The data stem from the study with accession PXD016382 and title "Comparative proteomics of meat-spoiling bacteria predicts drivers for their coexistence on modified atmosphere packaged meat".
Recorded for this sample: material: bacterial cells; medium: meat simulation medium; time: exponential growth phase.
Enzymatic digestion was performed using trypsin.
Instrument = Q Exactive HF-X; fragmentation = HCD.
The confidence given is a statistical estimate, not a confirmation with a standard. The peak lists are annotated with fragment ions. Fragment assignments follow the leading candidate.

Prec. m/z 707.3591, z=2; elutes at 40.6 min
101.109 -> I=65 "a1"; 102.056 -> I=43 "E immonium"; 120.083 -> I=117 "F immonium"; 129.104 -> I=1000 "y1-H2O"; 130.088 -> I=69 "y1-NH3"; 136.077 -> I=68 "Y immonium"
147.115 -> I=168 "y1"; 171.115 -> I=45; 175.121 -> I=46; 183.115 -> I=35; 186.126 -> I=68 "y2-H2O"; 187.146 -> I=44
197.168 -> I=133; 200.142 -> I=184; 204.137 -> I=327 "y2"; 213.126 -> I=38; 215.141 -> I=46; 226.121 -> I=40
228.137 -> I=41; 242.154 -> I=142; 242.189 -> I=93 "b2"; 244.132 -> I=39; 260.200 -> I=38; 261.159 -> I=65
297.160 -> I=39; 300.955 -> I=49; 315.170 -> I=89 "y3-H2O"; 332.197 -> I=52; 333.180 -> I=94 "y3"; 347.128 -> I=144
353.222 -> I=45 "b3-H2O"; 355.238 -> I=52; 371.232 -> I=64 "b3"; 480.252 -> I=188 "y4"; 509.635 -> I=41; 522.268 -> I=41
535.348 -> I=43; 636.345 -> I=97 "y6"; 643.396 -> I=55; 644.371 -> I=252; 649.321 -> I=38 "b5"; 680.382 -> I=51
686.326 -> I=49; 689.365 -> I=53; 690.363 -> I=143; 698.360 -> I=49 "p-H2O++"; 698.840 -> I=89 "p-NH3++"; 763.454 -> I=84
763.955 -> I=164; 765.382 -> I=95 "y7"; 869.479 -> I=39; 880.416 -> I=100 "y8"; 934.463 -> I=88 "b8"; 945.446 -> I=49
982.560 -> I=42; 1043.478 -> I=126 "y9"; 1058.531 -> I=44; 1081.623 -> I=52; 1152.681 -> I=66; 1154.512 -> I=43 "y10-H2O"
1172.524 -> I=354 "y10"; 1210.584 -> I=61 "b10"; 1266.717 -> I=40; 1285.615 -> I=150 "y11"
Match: KIEYDEGVFEGK - 0.99
Precursor mass error: +15.0 ppm
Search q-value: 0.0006
Neutral mass: 1412.704 Da
Residues whose order the peaks leave open: G7-V8